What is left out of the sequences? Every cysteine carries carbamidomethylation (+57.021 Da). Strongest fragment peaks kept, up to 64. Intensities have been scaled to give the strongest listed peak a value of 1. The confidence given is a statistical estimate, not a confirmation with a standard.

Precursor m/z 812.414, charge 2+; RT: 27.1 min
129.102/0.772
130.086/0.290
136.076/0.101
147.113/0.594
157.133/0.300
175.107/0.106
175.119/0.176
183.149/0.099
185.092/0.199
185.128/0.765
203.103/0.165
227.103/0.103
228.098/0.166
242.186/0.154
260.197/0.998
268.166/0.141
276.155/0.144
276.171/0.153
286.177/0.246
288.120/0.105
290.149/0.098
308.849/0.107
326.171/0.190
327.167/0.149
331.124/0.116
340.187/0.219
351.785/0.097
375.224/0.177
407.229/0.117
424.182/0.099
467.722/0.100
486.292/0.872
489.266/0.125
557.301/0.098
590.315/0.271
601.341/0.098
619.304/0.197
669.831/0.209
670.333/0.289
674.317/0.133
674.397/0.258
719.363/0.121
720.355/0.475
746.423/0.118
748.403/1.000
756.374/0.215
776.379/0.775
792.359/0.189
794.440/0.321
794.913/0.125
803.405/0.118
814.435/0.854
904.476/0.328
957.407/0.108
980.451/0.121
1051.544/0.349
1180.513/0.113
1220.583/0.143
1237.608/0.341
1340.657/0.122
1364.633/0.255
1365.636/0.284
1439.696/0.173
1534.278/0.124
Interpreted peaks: y1-18 129.10; y1-17 130.09; y1 147.11; a2 157.13; int(TT-28) 175.11; int(TT-18) 185.09; b2 185.13; int(TT) 203.10; y2-18 242.19; y2 260.20; b3-18 268.17; int(FK) 276.17; b3 286.18; int(TGE) 288.12; int(TND) 331.12; y3 375.22; y4 489.27; y5 590.32; y11(2+) 619.30; y12(2+) 669.83; y12(2+) 13C 670.33; y6 719.36; b7 720.36; y7 776.38; p-18(2+) 803.41; y8 904.48; y9 1051.54; y11-17 1220.58; y11 1237.61; b13 1364.63; b13 13C 1365.64; y13 1439.70
Plausible peptides:
* LATTGEFKGETNDLK 0.99
Modifications: none
Molecular formula: C70H114N18O26
Calculated mass: 1622.8152 Da
Intensity explained: 59%
Neutral mass: 1622.813 Da
Order not shown by the fragments: L1-A2, G5-E6

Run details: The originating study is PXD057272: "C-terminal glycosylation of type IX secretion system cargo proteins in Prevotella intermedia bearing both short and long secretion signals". Taxon: Prevotella intermedia ATCC 25611 = DSM 20706. Anaerobic culture 24 h; membrane, vesicle and culture fluid fractions; partial TFMS deglycosylation; SDS-PAGE into 12 gel segments, in-gel trypsin digestion; nanoLC-MS/MS on Orbitrap Fusion Lumos with FAIMS (-25/-45 V), HCD and targeted CID. The sample: strain: ATCC 25611; medium: brain-heart infusion and tryptic soy broth with hemin, vitamin K and cysteine; time: 24 h growth. Enzyme: trypsin. Spectrometer: Orbitrap Fusion Lumos.